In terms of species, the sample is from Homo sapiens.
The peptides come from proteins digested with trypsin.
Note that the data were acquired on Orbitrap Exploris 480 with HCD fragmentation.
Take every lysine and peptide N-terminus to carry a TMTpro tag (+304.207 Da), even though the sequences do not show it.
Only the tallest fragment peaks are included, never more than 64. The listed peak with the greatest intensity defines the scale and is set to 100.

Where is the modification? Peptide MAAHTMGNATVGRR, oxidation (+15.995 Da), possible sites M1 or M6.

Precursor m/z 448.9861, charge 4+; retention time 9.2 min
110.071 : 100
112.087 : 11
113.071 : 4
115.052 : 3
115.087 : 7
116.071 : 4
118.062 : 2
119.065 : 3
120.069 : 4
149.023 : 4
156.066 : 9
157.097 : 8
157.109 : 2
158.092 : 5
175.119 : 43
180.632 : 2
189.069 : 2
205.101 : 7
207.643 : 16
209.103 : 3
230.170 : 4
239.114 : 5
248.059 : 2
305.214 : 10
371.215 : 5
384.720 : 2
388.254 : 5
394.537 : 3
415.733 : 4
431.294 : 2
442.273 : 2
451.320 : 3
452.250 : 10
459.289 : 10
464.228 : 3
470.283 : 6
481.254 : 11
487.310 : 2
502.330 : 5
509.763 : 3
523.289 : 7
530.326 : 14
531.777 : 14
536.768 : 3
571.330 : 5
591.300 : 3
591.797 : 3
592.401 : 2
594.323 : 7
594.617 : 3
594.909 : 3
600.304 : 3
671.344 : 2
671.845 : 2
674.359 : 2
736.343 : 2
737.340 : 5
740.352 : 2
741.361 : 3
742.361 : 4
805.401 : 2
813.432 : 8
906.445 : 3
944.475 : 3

Position of the modification: M1. Written out: M[+15.9949]AAHTMGNATVGRR. The ion evidence from b1 at 452.250, y9++ at 481.254 and y10++ at 531.777 matches a modified M1 and not a modification on M6.

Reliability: almost certain, 99%
Fragment annotation: 175.119 (y1), 487.310 (y4), 415.733 (y8++), 481.254 (y9++), 531.777 (y10++), 600.304 (y11++), 671.344 (y13++), 452.250 (b1), 523.289 (b2), 594.323 (b3), 157.109 (y1-H2O), 158.092 (y1-NH3), 371.215 (y3-NH3), 470.283 (y4-NH3), 571.330 (y5-NH3), 813.432 (y8-NH3), 944.475 (y9-NH3), 591.300 (y11-H2O++), 591.797 (y11-NH3++), 459.289 (b2-CH4SO), 530.326 (b3-CH4SO), 157.097 (int. VG), 189.069 (int. MG), 209.103 (int. AH), 239.114 (int. HT), 110.071 (imm(H)), 112.087 (imm(R-NH3)), 305.214 (tag ion), 671.845 (y13++ M+1)